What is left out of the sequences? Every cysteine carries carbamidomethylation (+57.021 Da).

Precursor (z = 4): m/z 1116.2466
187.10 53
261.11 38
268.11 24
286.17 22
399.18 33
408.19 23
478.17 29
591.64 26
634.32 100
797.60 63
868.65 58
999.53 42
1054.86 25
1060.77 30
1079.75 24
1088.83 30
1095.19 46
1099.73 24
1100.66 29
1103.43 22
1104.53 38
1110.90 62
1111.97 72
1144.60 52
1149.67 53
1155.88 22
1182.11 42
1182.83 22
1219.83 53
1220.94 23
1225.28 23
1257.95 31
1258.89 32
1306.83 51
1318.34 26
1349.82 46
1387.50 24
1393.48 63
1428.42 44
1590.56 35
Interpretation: EGVMEFLLINHPLDCPICDQGGHCDLQDQAMAYGVDSTR (90%)
PTMs: only the fixed ones
Error: -0.4 ppm
Intensity explained: 51%
Bonds covered: 11 of 38
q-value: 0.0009
Residues whose order the peaks leave open: E1-G2, M4-L8, N10-H11, P12-D28, Q29-A30, G34-V35, D36-R39
Identified fragments: 478.17 = y4; 634.32 = y6 +GV; 797.60 = y7 +Y; 868.65 = y8 +A; 999.53 = y9 +M; 1590.56 = y28++; 1060.77 = y28+++; 1144.60 = y30+++ +NH; 1182.11 = y31+++ +I; 187.10 = b2 +EG; 286.17 = b3 +V; 1088.83 = b28+++; 268.11 = b3-H2O; 1182.83 = b20-H2O++; 399.18 = b4-H2O or y7++; 1054.86 = y28-H2O+++ or y28-NH3+++; 1219.83 = y32+++ or b21++; 1111.97 = parent-H2O++++

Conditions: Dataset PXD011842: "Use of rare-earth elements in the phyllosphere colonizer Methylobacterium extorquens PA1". The sample originates from Methylorubrum extorquens PA1. Proteins were subjected to digestion with trypsin. Setup: Orbitrap Fusion, HCD. Fragment m/z values are accurate only to about 0.5.